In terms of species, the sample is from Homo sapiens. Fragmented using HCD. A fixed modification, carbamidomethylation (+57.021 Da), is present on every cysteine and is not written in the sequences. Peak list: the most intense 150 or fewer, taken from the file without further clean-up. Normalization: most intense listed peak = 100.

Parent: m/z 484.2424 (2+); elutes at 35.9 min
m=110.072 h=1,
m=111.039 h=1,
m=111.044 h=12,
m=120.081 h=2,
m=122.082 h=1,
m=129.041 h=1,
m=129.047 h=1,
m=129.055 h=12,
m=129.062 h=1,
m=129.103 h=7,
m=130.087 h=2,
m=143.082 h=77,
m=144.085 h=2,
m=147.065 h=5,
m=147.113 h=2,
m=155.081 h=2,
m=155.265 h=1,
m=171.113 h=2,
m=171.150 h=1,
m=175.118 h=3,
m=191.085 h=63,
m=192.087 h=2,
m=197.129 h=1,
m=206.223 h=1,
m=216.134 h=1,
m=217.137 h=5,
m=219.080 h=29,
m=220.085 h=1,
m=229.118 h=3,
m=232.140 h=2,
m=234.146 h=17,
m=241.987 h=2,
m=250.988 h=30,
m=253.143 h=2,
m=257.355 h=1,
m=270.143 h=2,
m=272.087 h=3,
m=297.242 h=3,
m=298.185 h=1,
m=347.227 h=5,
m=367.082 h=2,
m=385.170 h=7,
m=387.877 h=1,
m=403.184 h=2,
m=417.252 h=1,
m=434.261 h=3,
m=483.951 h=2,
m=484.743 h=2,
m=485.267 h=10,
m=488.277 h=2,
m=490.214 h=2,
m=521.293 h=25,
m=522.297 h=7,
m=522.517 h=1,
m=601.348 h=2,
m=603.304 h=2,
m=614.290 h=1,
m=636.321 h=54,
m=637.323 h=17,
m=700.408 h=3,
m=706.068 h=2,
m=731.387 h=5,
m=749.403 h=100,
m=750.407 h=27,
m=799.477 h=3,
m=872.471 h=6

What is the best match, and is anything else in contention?
SMIDSSLSK (very strong, 99%)

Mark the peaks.
y7 at 749.403, a2 at 191.085, y6 at 636.321, b2 at 219.080, y7 isotope at 750.407, y5 at 521.293, y6 isotope at 637.323, y2 at 234.146, y1-H2O at 129.103, y5 isotope at 522.297, y7-H2O at 731.387, y3 at 347.227, y4 at 434.261, int. ID at 229.118, a2 isotope at 192.087, y1-NH3 at 130.087, int. IDSS at 403.184, y1 at 147.113, y2-H2O at 216.134, b2 isotope at 220.085

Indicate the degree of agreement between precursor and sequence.
Against the calculated m/z of 484.2419, the error is +1.1 ppm.

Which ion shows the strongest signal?
The signal at m/z 749.403 is annotated y7: the last 7 residues (IDSSLSK), charge 1+.